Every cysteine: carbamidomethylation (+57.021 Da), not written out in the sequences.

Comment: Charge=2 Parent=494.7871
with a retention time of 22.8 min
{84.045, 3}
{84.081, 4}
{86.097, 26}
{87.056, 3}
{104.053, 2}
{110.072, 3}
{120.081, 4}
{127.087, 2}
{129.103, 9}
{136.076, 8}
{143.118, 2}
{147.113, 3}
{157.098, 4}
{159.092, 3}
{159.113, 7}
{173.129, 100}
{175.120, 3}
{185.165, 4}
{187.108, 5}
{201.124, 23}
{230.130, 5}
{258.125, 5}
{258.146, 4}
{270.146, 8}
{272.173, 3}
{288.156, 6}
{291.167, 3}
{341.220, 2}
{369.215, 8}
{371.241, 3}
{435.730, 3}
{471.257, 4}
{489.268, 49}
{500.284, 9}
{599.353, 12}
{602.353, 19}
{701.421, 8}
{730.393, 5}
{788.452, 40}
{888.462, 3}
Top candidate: SLSVIPTGSK [firm]
Elemental formula: C43H77N11O15
Mass error: -0.4 ppm
Bonds covered: 6 of 9
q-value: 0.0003
Precursor neutral mass: 987.560 Da
Annotated peaks:
84.081  immonium K-NH3
86.097  immonium L/I
129.103  y1-H2O
147.113  y1
159.113  int(SV-CO)
173.129  a2
187.108  int(SV)
201.124  b2
270.146  b3-H2O
288.156  b3
291.167  y3
369.215  b4-H2O
471.257  y5-H2O
489.268  y5
602.353  y6
701.421  y7
788.452  y8

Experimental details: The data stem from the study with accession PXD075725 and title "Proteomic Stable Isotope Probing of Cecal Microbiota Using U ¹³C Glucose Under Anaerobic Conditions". Recorded for this sample: organism: mouse cecal microbiota; treatment: 100% U-13C glucose labelling; medium: deoxygenated M9 medium with 0.3 g/L sodium thioglycolate; setting: anaerobic incubation. The protease used was trypsin. The fragmentation method was HCD, and the measurements were made on Orbitrap Fusion Lumos.